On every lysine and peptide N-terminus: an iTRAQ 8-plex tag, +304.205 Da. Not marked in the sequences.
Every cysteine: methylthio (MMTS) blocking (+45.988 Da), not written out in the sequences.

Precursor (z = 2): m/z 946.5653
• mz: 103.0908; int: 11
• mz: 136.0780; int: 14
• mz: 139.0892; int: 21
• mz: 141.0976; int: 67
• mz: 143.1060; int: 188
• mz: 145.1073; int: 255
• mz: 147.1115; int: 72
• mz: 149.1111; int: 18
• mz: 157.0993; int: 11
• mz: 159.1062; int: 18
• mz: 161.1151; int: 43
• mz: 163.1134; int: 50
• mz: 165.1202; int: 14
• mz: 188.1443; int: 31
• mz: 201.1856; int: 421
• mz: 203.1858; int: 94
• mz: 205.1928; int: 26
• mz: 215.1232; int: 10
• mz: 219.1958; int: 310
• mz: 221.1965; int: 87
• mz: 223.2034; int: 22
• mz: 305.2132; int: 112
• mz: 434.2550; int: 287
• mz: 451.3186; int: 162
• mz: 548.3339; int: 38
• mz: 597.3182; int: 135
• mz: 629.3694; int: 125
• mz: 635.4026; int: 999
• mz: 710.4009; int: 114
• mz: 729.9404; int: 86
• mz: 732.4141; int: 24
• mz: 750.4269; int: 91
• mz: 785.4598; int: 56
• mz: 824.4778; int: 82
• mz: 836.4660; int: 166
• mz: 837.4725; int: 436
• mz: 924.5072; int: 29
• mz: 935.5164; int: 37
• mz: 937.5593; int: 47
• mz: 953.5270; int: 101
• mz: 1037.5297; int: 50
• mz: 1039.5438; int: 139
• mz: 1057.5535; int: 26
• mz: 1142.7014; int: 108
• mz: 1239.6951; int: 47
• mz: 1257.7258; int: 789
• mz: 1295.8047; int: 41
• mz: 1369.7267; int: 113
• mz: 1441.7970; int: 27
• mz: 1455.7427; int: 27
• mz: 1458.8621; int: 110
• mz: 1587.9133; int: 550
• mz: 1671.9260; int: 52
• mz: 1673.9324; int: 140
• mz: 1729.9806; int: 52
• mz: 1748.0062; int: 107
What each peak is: {"y1": 451.3186, "y3": 635.4026, "y4": 750.4269, "y6": 1295.8047, "y7": 1458.8621, "y7 2+": 729.9404, "b1": 434.2550, "b2": 597.3182, "b3": 710.4009, "b4": 1142.7014, "b5": 1257.7258, "b5 2+": 629.3694, "b7": 1441.7970, "y4-H2O": 732.4141, "precursor-H2O 2+": 937.5593, "int(KD)": 548.3339, "int(YLKD)": 824.4778, "immonium Y": 136.0780, "intact tag": 305.2132}
Proposed peptide: EYLKDPSK (99%)
Formula: C65[13C]21H142N19[15N]3O24
Monoisotopic mass: 1891.1183 Da
Precursor error: -1.2 ppm
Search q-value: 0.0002
Order not fixed by the main ion series: P6-S7

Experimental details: Species listed for the study: Lupinus albus and Lupinus mutabilis. The study asks how sugar starvation and asparagine feeding change the proteome of lupin embryonic axes, with a focus on lipid breakdown, peroxisomes and autophagy. Embryonic axes of white lupin and Andean lupin were isolated from imbibed seeds and cultured for 96 h in the dark on Heller medium with or without 60 mM sucrose, each with or without 35 mM asparagine. Proteins were compared by multiplexed iTRAQ labelling in three independent experiments. Axes ground in liquid nitrogen, Tris buffer extraction, TCA/acetone precipitation, FASP digestion, iTRAQ 8plex labelling, pooled, high-pH reversed-phase fractionation (25 fractions), LC-MS/MS on Q Exactive. Conditions of this sample: material: embryonic axes; time: 96 h in vitro culture; medium: Heller medium. For digestion, trypsin was used. Acquisition was done on Q Exactive.